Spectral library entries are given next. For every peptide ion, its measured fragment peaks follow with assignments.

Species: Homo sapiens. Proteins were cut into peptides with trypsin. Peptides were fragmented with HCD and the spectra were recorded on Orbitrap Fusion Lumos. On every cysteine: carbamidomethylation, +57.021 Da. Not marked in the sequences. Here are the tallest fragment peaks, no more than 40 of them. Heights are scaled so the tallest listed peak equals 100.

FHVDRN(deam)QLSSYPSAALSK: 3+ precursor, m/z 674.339
120.081:13 imm F
129.102:12 y1-H2O
136.076:24 imm Y
147.113:16 y1
166.061:12
178.064:12
234.145:29 y2
257.140:19 a2
268.108:25
285.134:91 b2
312.148:12
327.166:12 internal-PSAA
329.181:26 internal-QLS
337.197:22 y7^2
347.228:13 y3
384.203:16 b3
385.682:33 b6^2
449.712:34 b7^2
486.230:18 internal-VDRN(deam)
496.761:45
506.254:23 b8^2
549.770:19 b9^2
575.277:13
584.280:29 b10-H2O^2
593.286:20 b10^2
612.310:13
625.318:37 y17^3
660.820:14
665.814:19 b11-H2O^2
770.358:13 b6
819.411:24 y15^2
836.452:17 y8
851.865:13
868.945:100 y16^2
898.417:21 b7
923.484:24 y9
992.516:80
1010.515:31 y10
1251.657:14 y12
1348.626:13 b11
How sure: 0.98

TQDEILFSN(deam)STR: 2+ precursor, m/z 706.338
119.081:18
120.081:17 imm F
129.102:23
136.076:21
155.081:14
171.113:12
175.119:28 y1
187.071:14
195.076:19
197.128:13
201.123:18
212.103:20 b2-H2O
226.118:13
230.113:46 b2
303.214:14
327.130:12 b3-H2O
345.140:26 b3
363.198:53 y3
400.219:13
474.183:27 b4
478.226:22 y4
534.776:25
563.286:13
565.257:45 y5
626.311:15
628.827:18
656.771:16
712.326:77 y6
825.411:100 y7
843.434:39
900.455:40
938.497:39 y8
985.470:12
1012.469:16
1013.469:30
1067.538:23 y9
1068.544:31 y9 isotope
1070.488:29
1125.571:13
1182.563:73 y10
How sure: 0.99

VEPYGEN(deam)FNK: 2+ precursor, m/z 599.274
120.081:7 imm F
129.102:14 y1-H2O
130.086:5 y1-NH3
136.076:10 imm Y
147.113:14 y1
171.077:6
173.129:6
175.119:5
183.113:4
185.165:6
188.103:6
201.123:63 a2
215.139:5
221.129:10
226.119:6
229.118:34 b2
233.129:37 internal-PY-CO
261.123:15 internal-PY
261.156:11 y2
318.146:4 internal-PYG
333.213:5
408.224:24 y3
447.188:8 internal-EPYG
485.220:100 y8^2
523.252:24 y4
562.215:16 internal-PYGEN(deam)
563.279:5
590.257:6
632.828:5
633.331:5
652.295:5 y5
709.318:64 y6
762.400:10
824.314:5
872.379:46 y7
890.460:5
951.420:6 y8-H2O
969.432:70 y8
983.443:5
984.447:12
How sure: 0.99